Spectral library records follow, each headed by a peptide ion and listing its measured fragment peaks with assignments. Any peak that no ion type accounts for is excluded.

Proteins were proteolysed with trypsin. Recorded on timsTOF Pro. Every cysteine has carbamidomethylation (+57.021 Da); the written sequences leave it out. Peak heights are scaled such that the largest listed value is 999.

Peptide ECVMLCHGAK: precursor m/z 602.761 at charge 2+
272.066 75 b2-18
275.169 39 y3
290.077 71 b2
371.138 159 b3-18
389.142 152 b3
412.225 300 y4
426.150 68 int. CHGA
502.167 56 b4-18
529.730 41 y9-17^2+
538.237 55 y9^2+
555.226 40 y5-17
572.252 556 y5
593.762 102 precursor-18^2+
615.255 59 b5-18
685.337 654 y6
816.376 999 y7
915.441 632 y8
1075.481 47 y9
Est. probability: 99%